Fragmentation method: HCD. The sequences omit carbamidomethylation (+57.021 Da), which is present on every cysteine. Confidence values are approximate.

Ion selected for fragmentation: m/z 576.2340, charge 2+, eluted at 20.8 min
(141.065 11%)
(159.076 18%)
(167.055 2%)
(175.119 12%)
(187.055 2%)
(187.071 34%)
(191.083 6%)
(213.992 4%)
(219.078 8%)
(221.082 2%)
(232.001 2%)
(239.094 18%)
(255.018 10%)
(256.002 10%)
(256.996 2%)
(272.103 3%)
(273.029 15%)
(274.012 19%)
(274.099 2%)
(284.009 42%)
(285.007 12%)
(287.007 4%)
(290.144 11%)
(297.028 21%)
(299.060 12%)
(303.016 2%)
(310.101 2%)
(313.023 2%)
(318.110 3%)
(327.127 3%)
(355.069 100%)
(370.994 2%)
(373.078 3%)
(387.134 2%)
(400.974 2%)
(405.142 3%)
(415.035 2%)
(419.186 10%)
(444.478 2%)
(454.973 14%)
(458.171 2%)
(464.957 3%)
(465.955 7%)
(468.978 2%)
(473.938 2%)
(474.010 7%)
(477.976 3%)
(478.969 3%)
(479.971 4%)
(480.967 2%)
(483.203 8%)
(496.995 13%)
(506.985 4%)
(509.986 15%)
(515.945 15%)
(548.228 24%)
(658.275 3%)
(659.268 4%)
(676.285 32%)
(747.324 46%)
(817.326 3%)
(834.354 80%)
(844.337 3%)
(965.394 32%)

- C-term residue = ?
  Residue: arginine (R).

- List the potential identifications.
  GEMSAQEEDR
How sure: confident

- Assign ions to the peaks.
  834.354 y7, 747.324 y6, 187.071 b2, 676.285 y5, 965.394 y8, 548.228 y4, 159.076 a2, 175.119 y1, 290.144 y2, 419.186 y3, 219.078 MS internal, 483.203 y8^2+, 191.083 MS-CO internal, 658.275 y5-H2O, 318.110 b3, 405.142 b4, 817.326 y7-NH3, 387.134 b4-H2O, 458.171 b5-H2O

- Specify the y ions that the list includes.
  y1, y2, y3, y4, y5, y6, y7 and y8.

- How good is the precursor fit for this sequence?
  The m/z calculates to 576.2353, so the error is -2.3 ppm.

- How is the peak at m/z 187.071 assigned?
  You are looking at b2 at m/z 187.071, which corresponds to the first 2 residues (GE), charge 1+.

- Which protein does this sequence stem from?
  Pescadillo homolog (PES1, O00541), residues 304 to 313.